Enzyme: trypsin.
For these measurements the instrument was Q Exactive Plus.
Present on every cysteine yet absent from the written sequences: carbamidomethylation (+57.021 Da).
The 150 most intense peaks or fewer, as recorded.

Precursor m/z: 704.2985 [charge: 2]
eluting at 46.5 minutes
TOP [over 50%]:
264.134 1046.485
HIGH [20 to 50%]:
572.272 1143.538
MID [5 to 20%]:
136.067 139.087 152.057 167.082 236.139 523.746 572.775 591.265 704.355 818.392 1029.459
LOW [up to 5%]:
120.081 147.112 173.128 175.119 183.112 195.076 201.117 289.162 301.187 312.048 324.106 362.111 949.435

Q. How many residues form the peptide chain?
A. It has 12 residues.

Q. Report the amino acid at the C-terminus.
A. Arginine (R)

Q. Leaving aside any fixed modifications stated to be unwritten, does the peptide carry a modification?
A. The answer is yes: phosphorylation on S1.

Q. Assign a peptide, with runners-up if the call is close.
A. S[Phospho]PPPMNLGMNNR
Match probability: 99%

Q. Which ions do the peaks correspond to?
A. y9 (1046.485) | b3-H3PO4 (264.134) | y10++ (572.272) | y10 (1143.538) | y5 (591.265) | b2-H3PO4 (167.082) | y7 (818.392) | y10++ iso1 (572.775) | y9-NH3 (1029.459) | y9++ (523.746) | y8 (949.435) | y1 (175.119) | b3 (362.111) | y2 (289.162)